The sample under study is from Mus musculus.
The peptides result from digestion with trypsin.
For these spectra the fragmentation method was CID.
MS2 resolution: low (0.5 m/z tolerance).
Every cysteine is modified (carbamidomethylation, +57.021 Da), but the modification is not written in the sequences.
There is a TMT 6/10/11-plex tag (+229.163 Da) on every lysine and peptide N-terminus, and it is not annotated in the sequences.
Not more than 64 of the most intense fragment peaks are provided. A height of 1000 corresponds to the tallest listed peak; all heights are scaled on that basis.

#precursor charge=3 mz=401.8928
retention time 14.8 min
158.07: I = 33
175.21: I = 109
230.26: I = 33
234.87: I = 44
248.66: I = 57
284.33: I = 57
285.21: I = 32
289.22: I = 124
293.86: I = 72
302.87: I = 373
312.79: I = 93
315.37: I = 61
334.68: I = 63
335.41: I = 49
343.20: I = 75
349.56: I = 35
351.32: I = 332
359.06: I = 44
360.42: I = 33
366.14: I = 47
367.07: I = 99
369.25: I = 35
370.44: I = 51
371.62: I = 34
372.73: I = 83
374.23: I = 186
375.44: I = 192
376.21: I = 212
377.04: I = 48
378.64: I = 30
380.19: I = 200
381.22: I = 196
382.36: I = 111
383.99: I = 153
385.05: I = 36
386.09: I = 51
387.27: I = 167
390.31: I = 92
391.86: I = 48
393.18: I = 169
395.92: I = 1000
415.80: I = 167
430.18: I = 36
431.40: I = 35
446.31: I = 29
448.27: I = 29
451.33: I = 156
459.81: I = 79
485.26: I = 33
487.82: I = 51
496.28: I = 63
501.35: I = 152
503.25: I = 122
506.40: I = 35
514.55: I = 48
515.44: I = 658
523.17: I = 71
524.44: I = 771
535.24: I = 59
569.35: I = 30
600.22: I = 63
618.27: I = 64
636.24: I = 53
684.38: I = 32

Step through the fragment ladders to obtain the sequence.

The precursor at m/z 401.8928, charge 3+, has a neutral mass of 1202.657 Da.

From a start of water plus a proton (19.018), the y ions read from the C-terminal end:
y1 175.21: +156.19 = R
y2 302.87: +127.66 = Q
y3 374.23: +71.36 = A
y4 503.25: +129.02 = E
y5 618.27: +115.02 = D
Gap from the last y ion to MH+: 585.39 = a gap, not read here

b series (read from the N-terminus; start 1.007, a proton):
b1 343.20: +342.19 = L/I with the terminal +229.16
b2 430.18: +86.98 = S

From b 430.18, y 618.27 and the neutral mass: 156.22 = R

Sequence matched: ISRDEAQR (theoretical mass 1202.657 Da). Note that the steps do not separate L from I.

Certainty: 99%
Matched peaks: {"y1": 175.21, "y2": 302.87, "b1": 343.20, "b4^2": 351.32, "y3": 374.23, "p-H2O^3": 395.92, "b5^2": 415.80, "b2": 430.18, "b6^2": 451.33, "y4": 503.25, "b7^2": 515.44, "y5": 618.27}